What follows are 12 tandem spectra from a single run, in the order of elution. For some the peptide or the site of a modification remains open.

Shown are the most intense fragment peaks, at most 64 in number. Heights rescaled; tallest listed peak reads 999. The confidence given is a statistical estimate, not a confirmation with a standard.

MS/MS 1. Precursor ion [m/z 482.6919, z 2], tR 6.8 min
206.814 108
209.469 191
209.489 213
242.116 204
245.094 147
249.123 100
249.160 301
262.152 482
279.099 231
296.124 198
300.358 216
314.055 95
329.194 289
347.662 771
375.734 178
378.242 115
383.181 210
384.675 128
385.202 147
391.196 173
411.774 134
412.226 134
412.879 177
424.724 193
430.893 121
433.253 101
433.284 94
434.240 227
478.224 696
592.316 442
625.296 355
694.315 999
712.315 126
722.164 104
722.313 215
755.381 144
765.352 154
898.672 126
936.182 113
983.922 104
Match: TAS[Phospho]FSESR, probability 98%
Monoisotopic mass: 963.3699 Da
Intensity explained: 44%
Bond coverage: 4 of 7
Observed mass: 963.369 Da
Ion assignments: y2 262.15; y3 391.20; y4 478.22; y5 625.30; y6-H3PO4 694.32; y6-H3PO4²⁺ 347.66; y7-H3PO4 765.35; y7-H3PO4²⁺ 383.18; b3-H3PO4 242.12

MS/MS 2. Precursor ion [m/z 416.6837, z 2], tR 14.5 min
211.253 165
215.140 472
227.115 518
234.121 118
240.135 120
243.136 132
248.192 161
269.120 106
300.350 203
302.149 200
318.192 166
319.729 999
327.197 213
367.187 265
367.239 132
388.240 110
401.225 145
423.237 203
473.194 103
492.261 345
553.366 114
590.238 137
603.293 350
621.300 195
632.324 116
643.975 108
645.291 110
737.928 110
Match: LES[Phospho]PVAH, probability 99%
Monoisotopic mass: 831.3528 Da
Intensity explained: 33%
Bond coverage: 3 of 6
Observed mass: 831.353 Da
Ion assignments: y2 227.12; y4 423.24; y5 590.24; b2 243.14; y5-H3PO4 492.26; y6-H3PO4 621.30; a2 215.14

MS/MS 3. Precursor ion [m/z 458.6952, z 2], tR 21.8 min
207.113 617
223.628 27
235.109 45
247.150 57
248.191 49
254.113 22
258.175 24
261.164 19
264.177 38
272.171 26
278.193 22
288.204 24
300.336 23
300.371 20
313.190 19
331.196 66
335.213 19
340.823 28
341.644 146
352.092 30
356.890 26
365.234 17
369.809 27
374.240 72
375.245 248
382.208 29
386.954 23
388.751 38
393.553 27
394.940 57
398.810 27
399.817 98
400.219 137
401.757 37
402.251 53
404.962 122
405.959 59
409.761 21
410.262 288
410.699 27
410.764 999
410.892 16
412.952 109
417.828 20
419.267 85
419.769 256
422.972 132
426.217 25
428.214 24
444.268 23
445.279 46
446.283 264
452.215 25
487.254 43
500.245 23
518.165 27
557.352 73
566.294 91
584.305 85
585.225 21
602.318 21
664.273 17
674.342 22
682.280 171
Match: SFPSS[Phospho]PSK, probability 80%; else SFPS[Phospho]SPSK, probability 5%
Same sequence; the site is what is uncertain.
Observed mass: 915.376 Da
Ion assignments (first sequence): y3 331.20; y5 585.23; y6 682.28; y6²⁺ 341.64; b2 235.11; y3-H2O 313.19; y4-H3PO4 400.22; y5-H3PO4 487.25; y6-H3PO4 584.31; y6-H2O 664.27; a2 207.11; int PSS[Phospho] 352.09

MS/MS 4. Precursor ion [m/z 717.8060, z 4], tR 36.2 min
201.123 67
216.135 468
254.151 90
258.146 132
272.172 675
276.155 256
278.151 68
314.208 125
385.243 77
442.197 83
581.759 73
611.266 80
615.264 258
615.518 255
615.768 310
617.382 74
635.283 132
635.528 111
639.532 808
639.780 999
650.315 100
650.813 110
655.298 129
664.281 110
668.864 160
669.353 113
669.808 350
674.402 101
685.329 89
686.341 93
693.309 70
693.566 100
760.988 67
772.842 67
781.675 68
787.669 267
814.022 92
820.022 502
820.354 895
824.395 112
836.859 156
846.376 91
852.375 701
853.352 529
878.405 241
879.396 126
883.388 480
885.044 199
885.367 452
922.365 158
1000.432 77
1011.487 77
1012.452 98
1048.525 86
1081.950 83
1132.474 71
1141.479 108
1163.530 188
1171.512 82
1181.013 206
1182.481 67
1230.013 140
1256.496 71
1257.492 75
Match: SKPPPTYES[Phospho]EEEDKC[Carbamidomethyl]KPMSYEEK, probability 55%; else SKPPPTY[Phospho]ESEEEDKC[Carbamidomethyl]KPMSYEEK, probability 25%; else SKPPPT[Phospho]YESEEEDKC[Carbamidomethyl]KPMSYEEK, probability 20%
Same sequence; the site is what is uncertain.
Observed mass: 2867.195 Da
Ion assignments (first sequence): y2 276.16; y5 655.30; y7 883.39; y7²⁺ 442.20; y8 1011.49; y9 1171.51; y10²⁺ 650.32; y13²⁺ 836.86; y21³⁺ 885.04; b2 216.14; b5²⁺ 254.15; y2-H2O 258.15; y16-H3PO4²⁺ 1000.43; y17-H3PO4²⁺ 1081.95; y18-H3PO4²⁺ 1132.47; y19-H3PO4²⁺ 1181.01; p-H3PO4⁴⁺ 693.31; y10²⁺ 13C 650.81; p-H3PO4⁴⁺ 13C 693.57

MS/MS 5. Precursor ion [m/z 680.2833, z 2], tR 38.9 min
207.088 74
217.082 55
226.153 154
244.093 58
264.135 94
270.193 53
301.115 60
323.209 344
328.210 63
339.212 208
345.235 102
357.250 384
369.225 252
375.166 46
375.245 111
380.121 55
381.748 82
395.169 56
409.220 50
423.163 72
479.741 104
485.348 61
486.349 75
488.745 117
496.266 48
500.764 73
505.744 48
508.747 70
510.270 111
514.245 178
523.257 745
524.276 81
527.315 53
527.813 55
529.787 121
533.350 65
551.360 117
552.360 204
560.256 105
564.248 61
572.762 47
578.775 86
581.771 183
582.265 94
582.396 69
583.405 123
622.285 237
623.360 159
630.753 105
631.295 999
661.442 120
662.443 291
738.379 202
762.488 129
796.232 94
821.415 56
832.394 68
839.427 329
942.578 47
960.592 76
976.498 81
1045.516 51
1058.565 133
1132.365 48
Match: SES[Phospho]HTDLTFSR, probability 98%
Monoisotopic mass: 1358.5504 Da
Intensity explained: 36%
Bond coverage: 7 of 10
Observed mass: 1358.552 Da
Ion assignments: y3 409.22; y4 510.27; y5 623.36; y6 738.38; y7 839.43; y8 976.50; y8²⁺ 488.75; b2 217.08; y7-H2O 821.42; y8-H2O²⁺ 479.74; y9-H3PO4 1045.52; y9-H3PO4²⁺ 523.26; b4-H3PO4 423.16; p-H3PO4²⁺ 631.30

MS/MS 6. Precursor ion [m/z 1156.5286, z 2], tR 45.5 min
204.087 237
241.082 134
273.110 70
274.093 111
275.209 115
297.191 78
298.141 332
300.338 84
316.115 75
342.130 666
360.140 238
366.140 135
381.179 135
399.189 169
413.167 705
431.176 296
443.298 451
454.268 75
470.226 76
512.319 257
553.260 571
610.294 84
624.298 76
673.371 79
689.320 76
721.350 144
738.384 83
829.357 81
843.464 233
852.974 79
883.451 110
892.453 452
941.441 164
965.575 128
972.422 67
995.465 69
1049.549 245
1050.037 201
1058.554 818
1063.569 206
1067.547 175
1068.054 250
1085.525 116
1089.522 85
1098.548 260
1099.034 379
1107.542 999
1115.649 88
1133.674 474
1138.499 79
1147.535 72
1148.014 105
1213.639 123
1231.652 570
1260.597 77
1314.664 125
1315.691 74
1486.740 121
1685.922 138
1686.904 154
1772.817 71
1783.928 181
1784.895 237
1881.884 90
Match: [Acetyl]-SETAPAETAT[Phospho]PAPVEKS[Phospho]PAKK, probability 98%
Monoisotopic mass: 2311.0386 Da
Intensity explained: 58%
Bond coverage: 9 of 20
Observed mass: 2311.043 Da
Ion assignments: y2 275.21; y4 443.30; y5 610.29; y6 738.38; y9 1063.57; y11 1231.65; y17 1881.88; y17²⁺ 941.44; b3 360.14; b4 431.18; b8 829.36; y5-H3PO4 512.32; y6-NH3 721.35; y9-H3PO4 965.58; y11-H3PO4 1133.67; y11-H2O 1213.64; y12-H3PO4 1314.66; y14-H3PO4 1486.74; y17-H3PO4 1783.93; y17-H3PO4²⁺ 892.45; b2-H2O 241.08; b3-H2O 342.13; b4-H2O 413.17; p-H3PO4²⁺ 1107.54; p-H2O²⁺ 1147.54; p-NH3²⁺ 1148.01; int PAK 297.19; int PAE 298.14; int ETAP 399.19; int PVEK 454.27; int PAETA 470.23

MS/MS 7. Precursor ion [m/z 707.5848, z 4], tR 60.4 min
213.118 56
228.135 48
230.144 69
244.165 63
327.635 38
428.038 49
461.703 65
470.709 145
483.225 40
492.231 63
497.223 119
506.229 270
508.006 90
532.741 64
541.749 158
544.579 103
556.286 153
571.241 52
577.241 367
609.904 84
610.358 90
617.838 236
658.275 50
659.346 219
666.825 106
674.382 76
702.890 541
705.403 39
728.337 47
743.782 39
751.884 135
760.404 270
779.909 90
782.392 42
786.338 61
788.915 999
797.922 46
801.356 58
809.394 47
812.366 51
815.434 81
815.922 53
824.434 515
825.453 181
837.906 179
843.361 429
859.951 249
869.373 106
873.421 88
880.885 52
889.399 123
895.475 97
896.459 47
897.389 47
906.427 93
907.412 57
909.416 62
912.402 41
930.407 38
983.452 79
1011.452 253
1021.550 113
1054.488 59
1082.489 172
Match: DGGGVRDEGPAAAGDGLGRPLGPTPSQS[Phospho]R, probability 45%; else DGGGVRDEGPAAAGDGLGRPLGPTPS[Phospho]QSR, probability 35%; else DGGGVRDEGPAAAGDGLGRPLGPT[Phospho]PSQSR, probability 5%
Same sequence; the site is what is uncertain.
Observed mass: 2826.310 Da
Ion assignments (first sequence): y5²⁺ 327.64; y12²⁺ 666.83; y14²⁺ 751.88; y15²⁺ 809.39; y16²⁺ 837.91; y17²⁺ 873.42; b8 786.34; b9 843.36; b10²⁺ 470.71; b11 1011.45; b11²⁺ 506.23; b12 1082.49; b12²⁺ 541.75; y5-H3PO4 556.29; y10-H3PO4 1021.55; y12-H3PO4²⁺ 617.84; y13-H3PO4²⁺ 674.38; y14-H3PO4²⁺ 702.89; y15-H3PO4²⁺ 760.40; y16-H3PO4²⁺ 788.92; y17-H3PO4²⁺ 824.43; y18-H3PO4²⁺ 859.95; y19-H3PO4²⁺ 895.48; b10-H2O²⁺ 461.70; b11-H2O²⁺ 497.22; b12-H2O²⁺ 532.74; a11 983.45; a12 1054.49; int GLG 228.14

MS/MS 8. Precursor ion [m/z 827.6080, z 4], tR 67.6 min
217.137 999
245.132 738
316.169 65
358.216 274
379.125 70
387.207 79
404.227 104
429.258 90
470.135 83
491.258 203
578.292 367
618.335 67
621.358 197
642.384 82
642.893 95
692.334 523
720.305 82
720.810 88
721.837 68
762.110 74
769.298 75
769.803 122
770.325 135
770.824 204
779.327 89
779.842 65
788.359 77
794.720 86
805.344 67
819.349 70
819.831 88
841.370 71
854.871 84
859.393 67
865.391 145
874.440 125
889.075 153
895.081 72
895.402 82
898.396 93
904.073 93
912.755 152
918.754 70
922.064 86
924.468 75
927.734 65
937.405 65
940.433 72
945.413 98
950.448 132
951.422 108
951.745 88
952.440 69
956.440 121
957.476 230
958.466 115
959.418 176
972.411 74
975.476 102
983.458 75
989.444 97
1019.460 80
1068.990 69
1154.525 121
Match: MLLAAGS[Phospho]AASGNNHRDDDTASVTS[Phospho]LNSSATGR, probability 25%; else MLLAAGSAAS[Phospho]GNNHRDDDTASVTS[Phospho]LNSSATGR, probability 25%; else MLLAAGSAASGNNHRDDDTAS[Phospho]VTS[Phospho]LNSSATGR, probability 20%; else MLLAAGSAASGNNHRDDDT[Phospho]ASVTS[Phospho]LNSSATGR, probability 20%
Same sequence; the site is what is uncertain.
Observed mass: 3306.403 Da
Ion assignments (first sequence): y4 404.23; y5 491.26; y6 578.29; y7 692.33; y9 972.41; b2 245.13; b3 358.22; b4 429.26; y9-H3PO4 874.44; y11-H2O 1154.53; b19-H3PO4²⁺ 940.43; b21-H3PO4²⁺ 1019.46; b22-H3PO4²⁺ 1068.99; a2 217.14

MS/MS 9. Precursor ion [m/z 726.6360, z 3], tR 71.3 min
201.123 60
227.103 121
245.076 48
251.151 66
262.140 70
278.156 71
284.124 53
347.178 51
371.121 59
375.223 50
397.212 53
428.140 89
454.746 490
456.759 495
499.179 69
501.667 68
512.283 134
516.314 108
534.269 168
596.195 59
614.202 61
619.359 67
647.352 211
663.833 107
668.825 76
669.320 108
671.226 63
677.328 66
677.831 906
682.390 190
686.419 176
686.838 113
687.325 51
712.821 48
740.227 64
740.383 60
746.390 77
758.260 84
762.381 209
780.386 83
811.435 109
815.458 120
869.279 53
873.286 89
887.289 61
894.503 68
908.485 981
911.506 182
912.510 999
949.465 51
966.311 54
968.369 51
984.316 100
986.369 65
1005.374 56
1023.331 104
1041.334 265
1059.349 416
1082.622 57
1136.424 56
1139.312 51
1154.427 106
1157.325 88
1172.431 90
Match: GEGGS[Phospho]EDGSEDGLPEGIHLDK, probability 50%; else GEGGSEDGS[Phospho]EDGLPEGIHLDK, probability 50%
Same sequence; the site is what is uncertain.
Observed mass: 2176.886 Da
Ion assignments (first sequence): y2 262.14; y3 375.22; y4 512.28; y6 682.39; y7 811.44; y8 908.49; y8²⁺ 454.75; b12 1157.33; y7-H2O²⁺ 397.21; b6-H3PO4 499.18; b7-H3PO4 614.20; b8-H3PO4 671.23; b9-H3PO4 758.26; b12-H3PO4 1059.35; b12-H2O 1139.31; b13-H3PO4 1172.43; int PEG 284.12; int PEGIH 534.27; int PEGIHL 647.35

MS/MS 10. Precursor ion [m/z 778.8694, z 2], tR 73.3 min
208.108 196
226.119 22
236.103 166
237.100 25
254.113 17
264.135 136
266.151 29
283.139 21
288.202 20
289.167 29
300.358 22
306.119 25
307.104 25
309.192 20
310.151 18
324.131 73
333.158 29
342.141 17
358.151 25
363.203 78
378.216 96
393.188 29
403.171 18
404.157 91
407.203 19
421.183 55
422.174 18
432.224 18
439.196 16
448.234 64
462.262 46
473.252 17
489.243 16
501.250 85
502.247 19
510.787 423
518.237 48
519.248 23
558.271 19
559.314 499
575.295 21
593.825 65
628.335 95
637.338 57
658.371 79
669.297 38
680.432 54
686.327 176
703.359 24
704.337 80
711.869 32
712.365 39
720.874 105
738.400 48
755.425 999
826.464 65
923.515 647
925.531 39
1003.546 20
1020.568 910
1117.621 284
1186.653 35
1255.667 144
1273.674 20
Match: GQSS[Phospho]PPPAPPIC[Carbamidomethyl]LR, probability 98%
Monoisotopic mass: 1555.7218 Da
Intensity explained: 69%
Bond coverage: 9 of 13
Observed mass: 1555.724 Da
Ion assignments: y2 288.20; y3 448.23; y5 658.37; y6 755.43; y7 826.46; y8 923.52; y8²⁺ 462.26; y9 1020.57; y9²⁺ 510.79; y10 1117.62; y10²⁺ 559.31; y12²⁺ 686.33; y6-NH3 738.40; y9-NH3 1003.55; y11-H3PO4²⁺ 593.83; y12-H3PO4 1273.67; y12-H3PO4²⁺ 637.34; b4-H3PO4 342.14; b5-H3PO4 439.20; b8-H3PO4 704.34; int PPA 266.15; int PPPA 363.20

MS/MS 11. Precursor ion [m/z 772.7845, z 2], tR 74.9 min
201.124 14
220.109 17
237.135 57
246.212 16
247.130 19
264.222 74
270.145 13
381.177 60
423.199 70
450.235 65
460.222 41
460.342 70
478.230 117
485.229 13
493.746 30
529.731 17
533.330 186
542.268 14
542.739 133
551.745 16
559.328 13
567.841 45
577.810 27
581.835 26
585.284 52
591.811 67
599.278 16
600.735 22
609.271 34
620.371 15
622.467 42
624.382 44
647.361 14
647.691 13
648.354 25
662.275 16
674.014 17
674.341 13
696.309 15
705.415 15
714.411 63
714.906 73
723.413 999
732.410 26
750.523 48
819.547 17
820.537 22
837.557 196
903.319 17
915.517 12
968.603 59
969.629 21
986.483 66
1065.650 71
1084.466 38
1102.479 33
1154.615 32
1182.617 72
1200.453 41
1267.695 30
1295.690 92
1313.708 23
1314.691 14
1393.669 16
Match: VHGEPTS[Phospho]DLS[Phospho]DID, probability 55%; else VHGEPT[Phospho]SDLS[Phospho]DID, probability 35%
Same sequence; the site is what is uncertain.
Observed mass: 1543.554 Da
Ion assignments (first sequence): y2 247.13; b2 237.14; b4 423.20; b8 903.32; b11-H3PO4 1200.45; b11-H3PO4²⁺ 600.74

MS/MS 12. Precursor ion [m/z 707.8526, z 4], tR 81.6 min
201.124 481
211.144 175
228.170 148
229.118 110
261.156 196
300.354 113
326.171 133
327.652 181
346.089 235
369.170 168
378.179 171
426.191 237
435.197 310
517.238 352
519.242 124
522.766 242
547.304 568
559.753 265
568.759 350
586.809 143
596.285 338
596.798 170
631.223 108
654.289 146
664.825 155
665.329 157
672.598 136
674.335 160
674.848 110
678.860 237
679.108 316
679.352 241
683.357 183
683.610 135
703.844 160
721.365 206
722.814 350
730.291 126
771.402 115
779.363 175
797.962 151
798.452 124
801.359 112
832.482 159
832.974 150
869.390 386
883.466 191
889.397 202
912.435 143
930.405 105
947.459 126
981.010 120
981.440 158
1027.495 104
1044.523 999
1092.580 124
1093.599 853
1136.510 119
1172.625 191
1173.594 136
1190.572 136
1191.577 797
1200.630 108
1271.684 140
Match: RTGSDHTNPTS[Phospho]PLLVKPSDLLEENK, probability 90%; else RTGSDHTNPT[Phospho]SPLLVKPSDLLEENK, probability 5%
Same sequence; the site is what is uncertain.
Monoisotopic mass: 2827.3753 Da
Intensity explained: 48%
Bond coverage: 12 of 24
Observed mass: 2827.381 Da
Ion assignments (first sequence): y2 261.16; y4 519.24; y8 947.46; y9 1044.52; y9²⁺ 522.77; y10 1172.63; y10²⁺ 586.81; y11 1271.68; y14²⁺ 797.96; y20³⁺ 771.40; b5 517.24; b6 654.29; b6²⁺ 327.65; b7²⁺ 378.18; b8 869.39; b8²⁺ 435.20; b13²⁺ 722.81; b14²⁺ 779.36; y9-NH3 1027.50; y15-H3PO4²⁺ 832.48; b7-H2O²⁺ 369.17; b8-H2O²⁺ 426.19; b11-H3PO4 1136.51; b11-H3PO4²⁺ 568.76; p-H3PO4⁴⁺ 683.36; int DL-CO 201.12; int PL 211.14; int VK 228.17; int DL 229.12; p-H3PO4⁴⁺ 13C 683.61

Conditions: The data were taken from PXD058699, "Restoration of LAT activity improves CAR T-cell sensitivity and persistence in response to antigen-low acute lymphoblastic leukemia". Sample from Homo sapiens. The sample: strain: Jurkat (CD22BBz CAR clone) co-incubated with NALM6; material: cells; time: 15 min co-incubation; extract: phosphopeptides (TiO2 and Fe-NTA enrichment); fraction: high pH fraction 6. The sample was digested using trypsin. Acquired on Q Exactive HF-X with HCD.